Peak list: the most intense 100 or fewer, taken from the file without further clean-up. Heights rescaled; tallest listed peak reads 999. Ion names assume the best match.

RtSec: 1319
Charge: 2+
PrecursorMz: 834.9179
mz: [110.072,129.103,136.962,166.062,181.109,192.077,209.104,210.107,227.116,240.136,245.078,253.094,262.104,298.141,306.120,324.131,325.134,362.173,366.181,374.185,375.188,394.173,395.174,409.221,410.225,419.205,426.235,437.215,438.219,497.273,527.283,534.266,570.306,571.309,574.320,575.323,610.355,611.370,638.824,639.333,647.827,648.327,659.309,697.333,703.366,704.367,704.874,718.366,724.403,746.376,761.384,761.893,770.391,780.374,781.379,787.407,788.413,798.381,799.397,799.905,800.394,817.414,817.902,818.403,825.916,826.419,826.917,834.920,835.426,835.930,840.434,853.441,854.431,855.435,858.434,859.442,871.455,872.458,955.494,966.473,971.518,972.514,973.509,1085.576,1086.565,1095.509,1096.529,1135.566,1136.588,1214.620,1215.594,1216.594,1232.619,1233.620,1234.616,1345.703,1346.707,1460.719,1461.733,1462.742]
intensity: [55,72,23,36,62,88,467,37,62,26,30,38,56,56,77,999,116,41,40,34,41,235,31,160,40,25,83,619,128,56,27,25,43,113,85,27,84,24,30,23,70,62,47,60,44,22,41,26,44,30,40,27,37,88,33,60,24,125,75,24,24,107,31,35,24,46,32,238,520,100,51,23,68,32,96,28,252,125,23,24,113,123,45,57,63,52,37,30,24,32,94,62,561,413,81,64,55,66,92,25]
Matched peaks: 262.104 y2, 375.188 y3, 574.320 y5, 703.366 y6, 871.455 y8, 1135.566 y10, 1232.619 y11, 1345.703 y12, 1460.719 y13, 799.397 y14^2, 209.104 b2, 324.131 b3, 437.215 b4, 534.266 b5, 697.333 b6, 798.381 b7, 966.473 b9, 1095.509 b10, 647.827 b12^2, 761.384 b14^2, 245.078 y2-NH3, 853.441 y8-H2O, 854.431 y8-NH3, 1214.620 y11-H2O, 1215.594 y11-NH3, 306.120 b3-H2O, 419.205 b4-H2O, 780.374 b7-H2O, 638.824 b12-H2O^2, 181.109 a2, 409.221 a4, 825.916 precursor-H2O^2, 834.920 precursor^2, 253.094 HD internal, 298.141 PAE internal, 362.173 PYT internal, 366.181 HDL internal, 426.235 PAEK internal, 497.273 PAEKA internal, 610.355 PAEKAL internal, 659.309 PYTPAE internal, 110.072 Imm-H, 210.107 b2 13C, 325.134 b3 13C, 410.225 a4 13C, 438.219 b4 13C, 575.323 y5 13C, 648.327 b12^2 13C, 704.367 y6 13C, 761.893 b14^2 13C, 781.379 b7-H2O 13C, 799.905 y14^2 13C, 826.419 precursor-H2O^2 13C, 826.917 precursor-H2O^2 13C2, 855.435 y8-NH3 13C, 872.458 y8 13C, 1216.594 y11-NH3 13C, 1233.620 y11 13C, 1234.616 y11 13C2, 1346.707 y12 13C, 1461.733 y13 13C, 1462.742 y13 13C2
Candidate sequences:
  AHDLPYTPAEKALNE (very high)
Calculated mass: 1667.8155 Da
Precursor error: +3.4 ppm
Backbone bonds with an ion: 12 of 14
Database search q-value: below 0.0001
Protein: Alanine dehydrogenase (ald, Q6LX40)
Observed mass: 1667.821 Da
Residues whose order the peaks leave open: P8-A9, K11-A12

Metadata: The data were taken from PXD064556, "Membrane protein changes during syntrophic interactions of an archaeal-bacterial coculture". Organisms in this study: Nitratidesulfovibrio vulgaris str. Hildenborough and Methanococcus maripaludis S2. Sample conditions: treatment: monoculture; material: whole cells; medium: CCMA medium, anaerobic, 37 °C; time: stationary phase. Protease: trypsin. Instrument and fragmentation method: Orbitrap Exploris 480, HCD.